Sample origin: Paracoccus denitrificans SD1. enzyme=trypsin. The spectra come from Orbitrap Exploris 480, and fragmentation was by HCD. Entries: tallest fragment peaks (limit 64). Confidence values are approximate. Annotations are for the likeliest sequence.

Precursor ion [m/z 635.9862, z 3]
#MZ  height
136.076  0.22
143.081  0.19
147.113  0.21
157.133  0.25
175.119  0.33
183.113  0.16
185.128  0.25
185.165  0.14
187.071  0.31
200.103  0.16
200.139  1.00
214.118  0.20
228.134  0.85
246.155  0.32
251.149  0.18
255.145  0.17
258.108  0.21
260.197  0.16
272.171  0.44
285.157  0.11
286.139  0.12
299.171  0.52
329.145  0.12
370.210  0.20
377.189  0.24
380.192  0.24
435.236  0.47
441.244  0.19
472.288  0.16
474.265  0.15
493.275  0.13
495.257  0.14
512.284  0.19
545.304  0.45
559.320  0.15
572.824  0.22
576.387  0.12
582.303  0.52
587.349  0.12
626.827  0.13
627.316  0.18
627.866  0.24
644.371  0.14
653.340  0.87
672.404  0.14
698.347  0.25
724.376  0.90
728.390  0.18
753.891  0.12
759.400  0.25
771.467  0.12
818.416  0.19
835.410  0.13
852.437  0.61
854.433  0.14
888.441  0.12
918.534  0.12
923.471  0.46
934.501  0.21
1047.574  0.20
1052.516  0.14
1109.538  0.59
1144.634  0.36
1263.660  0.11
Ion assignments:
| m/z | ion |
|---|---|
| 175.119 | y1 +R |
| 272.171 | y2 +P |
| 435.236 | y3 +Y |
| 582.303 | y4 +F |
| 653.340 | y5 +A |
| 724.376 | y6 +A |
| 852.437 | y7 +Q |
| 923.471 | y8 +A |
| 1052.516 | y9 +E |
| 1109.538 | y10 +G |
| 228.134 | b2 +NL |
| 299.171 | b3 +A |
| 370.210 | b4 +A |
| 441.244 | b5 +A |
| 512.284 | b6 +A |
| 698.347 | b8 +AD |
| 854.433 | b10 +VG |
| 255.145 | y2-NH3 |
| 835.410 | y7-NH3 |
| 495.257 | b6-NH3 |
| 200.139 | a2 |
| 143.081 | internal AA |
| 157.133 | internal LA-CO |
| 185.128 | internal LA |
| 187.071 | internal AD |
| 200.103 | internal AQ |
| 214.118 | internal AAA |
| 258.108 | internal AAD |
| 285.157 | internal AAAA |
| 286.139 | internal ADV |
| 329.145 | internal EAQ |
| 136.076 | imm Y |
Ranking:
1. NLAAAAADVGEAQAAFYPR - 0.99
PTMs: none
Molecular formula: C84H128N24O27
Mass error: -0.7 ppm
Matched intensity: 65%
Cleavages seen: 16 of 18
Protein match: RND efflux system, outer membrane lipoprotein, NodT family (Pden_2943, A1B683)
Observed mass: 1904.937 Da
Likely interfering peptide: VLLHLVDGTAEDVALDAR [z=3] - y2 246.155, y4 474.265, y5 545.304, b5 576.387, y6 644.371, y7 759.400, y8 888.441, b12 1263.660